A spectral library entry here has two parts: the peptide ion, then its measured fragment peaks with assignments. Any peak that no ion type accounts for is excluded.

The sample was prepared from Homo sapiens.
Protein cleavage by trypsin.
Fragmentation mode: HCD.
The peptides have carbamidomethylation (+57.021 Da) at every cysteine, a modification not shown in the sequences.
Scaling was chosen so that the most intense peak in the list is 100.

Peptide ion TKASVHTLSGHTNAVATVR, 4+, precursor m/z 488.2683
	110.072  78 "Imm-H"
	158.093  10 "y1-17"
	175.119  48 "y1"
	195.088  8 "int GH"
	212.140  12 "b2-18"
	216.098  13 "int TN"
	230.150  22 "b2"
	237.135  8 "int VH"
	239.114  12 "int HT"
	287.135  9 "int TNA"
	312.678  9 "b6^2+"
	375.236  22 "y3"
	395.204  15 "int ASVH"
	428.264  12 "y4-18"
	446.274  100 "y4"
	475.762  19 "y9-18^2+"
	484.766  9 "y9^2+"
	545.343  58 "y5"
	547.790  12 "y11-18^2+"
	548.288  12 "y11-18^2+ 13C"
	551.300  9 "b11-18^2+"
	556.796  11 "y11^2+"
	604.327  8 "y12-18^2+"
	604.832  8 "y12-18^2+ 13C"
	605.329  9 "y12-18^2+ 13C2"
	616.380  55 "y6"
	654.853  16 "y13-18^2+"
	663.863  15 "y13^2+"
	723.383  16 "y14-18^2+"
	730.422  59 "y7"
	831.469  43 "y8"
Confidence in the match: very high, 98%

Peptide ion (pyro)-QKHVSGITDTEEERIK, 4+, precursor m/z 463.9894
	129.102  48 "y1-18"
	130.086  21 "y1-17"
	145.061  12 "int SG"
	147.113  31 "y1"
	189.087  34 "int TD-28"
	189.099  10 "b3^2+"
	199.071  10 "int TD-18"
	203.102  16 "int TE-28"
	209.140  10 "int HV-28"
	217.081  67 "int TD"
	222.123  14 "b2-18"
	231.097  17 "int TE"
	237.134  19 "int HV"
	240.134  15 "b2"
	273.145  9 "b5-18^2+"
	282.149  14 "b5^2+"
	310.660  17 "b6^2+"
	349.199  10 "a3"
	359.182  56 "b3-18"
	377.192  33 "b3"
	393.211  26 "y6-18^2+"
	402.217  10 "y6^2+"
	416.297  23 "y3"
	443.733  12 "y7-18^2+"
	448.266  16 "a4"
	452.739  68 "y7^2+"
	475.240  21 "b9^2+"
	476.261  22 "b4"
	501.247  22 "y8-18^2+"
	510.252  38 "y8^2+"
	527.330  10 "y4-18"
	545.340  54 "y4"
	551.772  18 "y9-18^2+"
	560.777  54 "y9^2+"
	563.293  9 "b5"
	592.320  13 "a6"
	602.303  18 "b6-18"
	620.314  56 "b6"
	656.372  20 "y5-18"
	657.358  12 "y5-17"
	674.382  100 "y5"
	705.404  12 "a7"
	715.381  11 "b7-18"
	733.398  25 "b7"
	785.413  21 "y6-18"
	803.425  64 "y6"
	904.472  60 "y7"
	1019.500  24 "y8"
	1120.549  21 "y9"
Confidence in the match: very high, 99%

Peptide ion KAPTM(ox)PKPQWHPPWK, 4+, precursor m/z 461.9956
	110.072  20 "Imm-H"
	129.102  100 "y1-18"
	130.086  13 "y1-17"
	147.113  19 "y1"
	159.092  18 "Imm-W"
	183.113  11 "b2-17"
	264.155  20 "y4^2+"
	328.132  8 "int PTM(ox)-18"
	333.193  11 "y2"
	346.143  6 "int PTM(ox)"
	380.228  6 "b4-18"
	381.191  9 "int PPW"
	412.198  6 "int PQW"
	430.246  25 "y3"
	509.288  12 "y4-18"
	527.298  88 "y4"
	538.276  10 "y8^2+"
	650.848  12 "y10^2+"
	659.842  5 "b11^2+"
	742.894  7 "y12-64^2+"
	774.407  25 "int PKPQWH"
	774.894  6 "y12^2+"
	850.434  5 "y6"
	1075.543  21 "y8"
Confidence in the match: very high, 99%

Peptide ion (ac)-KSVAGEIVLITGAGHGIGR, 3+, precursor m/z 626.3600
	143.118  14 "a1"
	230.150  15 "a2"
	240.133  9 "b2-18"
	258.145  16 "b2"
	300.154  11 "int GEI"
	339.203  30 "b3-18"
	357.213  18 "b3"
	399.221  9 "int GEIV"
	402.249  15 "y4"
	596.320  15 "y6"
	667.364  11 "y7"
	724.386  50 "y8"
	727.394  14 "b7"
	810.466  10 "y17^2+"
	825.431  100 "y9"
	938.528  55 "y10"
	1051.605  38 "y11"
	1150.671  14 "y12"
	1263.737  10 "y13"
Confidence in the match: high, 95%